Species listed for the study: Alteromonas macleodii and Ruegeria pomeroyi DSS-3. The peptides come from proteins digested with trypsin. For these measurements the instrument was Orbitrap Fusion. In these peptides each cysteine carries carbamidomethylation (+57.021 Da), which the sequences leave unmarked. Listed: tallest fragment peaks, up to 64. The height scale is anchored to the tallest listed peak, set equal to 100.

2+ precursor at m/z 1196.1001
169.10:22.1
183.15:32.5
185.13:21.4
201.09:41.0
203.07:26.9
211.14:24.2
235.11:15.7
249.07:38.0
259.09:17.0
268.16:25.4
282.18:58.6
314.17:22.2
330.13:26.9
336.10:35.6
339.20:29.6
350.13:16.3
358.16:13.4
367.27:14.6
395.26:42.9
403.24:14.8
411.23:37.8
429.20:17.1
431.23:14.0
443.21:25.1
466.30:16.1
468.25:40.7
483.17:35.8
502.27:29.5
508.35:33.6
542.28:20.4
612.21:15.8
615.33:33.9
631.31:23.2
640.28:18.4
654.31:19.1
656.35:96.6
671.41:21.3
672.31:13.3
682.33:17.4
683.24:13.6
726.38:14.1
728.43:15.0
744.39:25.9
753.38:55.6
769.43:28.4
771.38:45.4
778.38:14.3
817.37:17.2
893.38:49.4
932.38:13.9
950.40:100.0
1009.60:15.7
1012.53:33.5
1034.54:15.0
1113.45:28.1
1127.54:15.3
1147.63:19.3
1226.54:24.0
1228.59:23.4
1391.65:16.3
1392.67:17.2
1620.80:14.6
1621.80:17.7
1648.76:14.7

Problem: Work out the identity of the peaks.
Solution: 185.13 b2+ | 249.07 y2+ | 268.16 GPL internal | 282.18 PAL internal | 314.17 b3+ | 330.13 AEE internal | 336.10 y3+ | 339.20 GPLA internal | 350.13 FSD internal | 358.16 EEV internal | 395.26 PALI internal | 411.23 PLAE internal | 429.20 AEEV internal | 443.21 b4+ | 483.17 y4+ | 508.35 PALIL internal | 542.28 b5+ | 612.21 y5+ | 671.41 PALILY internal | 682.33 b7-H2O+ | 753.38 b8-H2O+ | 771.38 b8+ | 893.38 y8+ | 932.38 y9-H2O+ | 950.40 y9+ | 1034.54 b11-H2O+ | 1113.45 y10+ | 1147.63 b12-H2O+ | 1226.54 y11+ | 1620.80 y15+ | 1621.80 y15+ isotope

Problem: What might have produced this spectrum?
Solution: LAEEVGTAPALILYGPLAEFSDD - high
Looks chimeric with: GGQQEVLQAAIDKGDITIVGEAYTDGWLPANAQR/3 at m/z 1195.60, with 656.35 y6+ | 769.43 y7+ | 1012.53 y9+ | 1648.76 y15+